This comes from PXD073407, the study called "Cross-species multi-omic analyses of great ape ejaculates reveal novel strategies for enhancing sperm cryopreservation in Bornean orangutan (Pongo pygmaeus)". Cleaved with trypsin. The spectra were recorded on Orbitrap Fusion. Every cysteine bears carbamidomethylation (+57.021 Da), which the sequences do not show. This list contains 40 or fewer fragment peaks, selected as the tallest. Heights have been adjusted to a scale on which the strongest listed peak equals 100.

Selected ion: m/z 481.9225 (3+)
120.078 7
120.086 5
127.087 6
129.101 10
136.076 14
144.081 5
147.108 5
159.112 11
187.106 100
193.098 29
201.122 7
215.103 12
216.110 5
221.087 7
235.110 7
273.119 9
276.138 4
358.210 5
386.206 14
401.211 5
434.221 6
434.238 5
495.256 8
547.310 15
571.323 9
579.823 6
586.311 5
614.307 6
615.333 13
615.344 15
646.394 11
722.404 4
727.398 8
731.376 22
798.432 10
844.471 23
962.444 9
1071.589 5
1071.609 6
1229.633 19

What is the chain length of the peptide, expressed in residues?
Length: 13 residues.

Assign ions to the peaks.
* 129.10 = y1-H2O
* 187.11 = a2
* 215.10 = b2
* 235.11 = int(FS)
* 273.12 = int(ASN)
* 386.21 = int(ASNL)
* 495.26 = y4
* 579.82 = y10 2+
* 615.33 = y11 2+
* 731.38 = y6
* 844.47 = y7
* 1071.59 = y9

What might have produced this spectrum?
DVASNLIHVNFSK
Estimated probability: 0.99

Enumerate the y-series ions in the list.
y4, y6, y7, y9, y10 and y11.

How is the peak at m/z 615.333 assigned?
m/z 615.333 is identified as y11 2+, representing the last 11 residues (ASNLIHVNFSK), charge 2+.

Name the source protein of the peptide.
Dynein axonemal heavy chain 17 (DNAH17, A0A2I3TJ66, Pan troglodytes), residues 664 to 676; the same sequence is also encoded elsewhere (other genes: 1).

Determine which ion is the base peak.
m/z: 187.106 | Ion: a2 | Description: the first 2 residues (DV), charge 1+, minus CO